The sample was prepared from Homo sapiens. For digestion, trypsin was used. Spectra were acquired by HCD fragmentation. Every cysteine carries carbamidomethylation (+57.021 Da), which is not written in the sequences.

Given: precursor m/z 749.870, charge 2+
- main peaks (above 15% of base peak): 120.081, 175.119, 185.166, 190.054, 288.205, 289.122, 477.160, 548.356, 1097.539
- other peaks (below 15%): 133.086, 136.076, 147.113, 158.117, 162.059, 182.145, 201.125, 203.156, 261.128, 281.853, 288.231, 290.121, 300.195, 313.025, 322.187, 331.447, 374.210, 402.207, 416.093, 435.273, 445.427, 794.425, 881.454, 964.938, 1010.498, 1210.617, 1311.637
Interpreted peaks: y1 +R (175.119) | y2 +F (322.187) | y3 +L (435.273) | y4 +I (548.356) | y6 +MD (794.425) | y7 +S (881.454) | y8 +E (1010.498) | y9 +S (1097.539) | y10 +I (1210.617) | b1 +[Acetyl]-M[Oxidation] (190.054) | b2 +V (289.122) | b3 +I (402.207) | a1 (162.059) | a2 (261.128) | a3 (374.210) | internal IS (201.125) | internal VIS (300.195) | immonium F (120.081)
Assignment: [Acetyl]-M[Oxidation]VISESMDILFR
Probability: 0.99
Mods: acetylation on the N-terminus and oxidation on M1; Elemental formula: C65H107N15O21S2; Explained intensity: 73%; Bond coverage: 10 of 11; Protein match: Ufm1-specific protease 2 (UFSP2, Q9NUQ7); Residues: 1-12; Protein's organism: Homo sapiens; Residues whose order the peaks leave open: M7-D8